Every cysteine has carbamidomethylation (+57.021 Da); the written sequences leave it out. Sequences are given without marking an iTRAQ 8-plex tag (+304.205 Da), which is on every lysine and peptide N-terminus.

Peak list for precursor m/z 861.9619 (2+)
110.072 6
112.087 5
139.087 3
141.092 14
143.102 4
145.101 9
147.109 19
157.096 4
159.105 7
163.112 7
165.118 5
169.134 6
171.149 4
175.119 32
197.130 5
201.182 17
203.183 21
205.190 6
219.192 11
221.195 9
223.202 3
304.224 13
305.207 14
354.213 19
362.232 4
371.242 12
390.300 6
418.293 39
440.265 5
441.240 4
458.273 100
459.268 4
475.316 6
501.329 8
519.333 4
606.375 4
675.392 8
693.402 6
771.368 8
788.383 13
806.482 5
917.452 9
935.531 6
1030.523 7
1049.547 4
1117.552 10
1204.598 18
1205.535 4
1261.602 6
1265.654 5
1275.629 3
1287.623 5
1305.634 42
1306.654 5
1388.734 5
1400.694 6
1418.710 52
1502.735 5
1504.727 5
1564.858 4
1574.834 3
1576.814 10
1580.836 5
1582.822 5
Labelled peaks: nothing assigned
Candidate peptides: none found
Measured neutral mass: 1721.909 Da

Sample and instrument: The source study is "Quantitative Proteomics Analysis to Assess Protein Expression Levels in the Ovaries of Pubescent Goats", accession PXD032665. The sample was obtained from Capra hircus. Peptides were generated by digestion with trypsin. The instrument used was Q Exactive HF.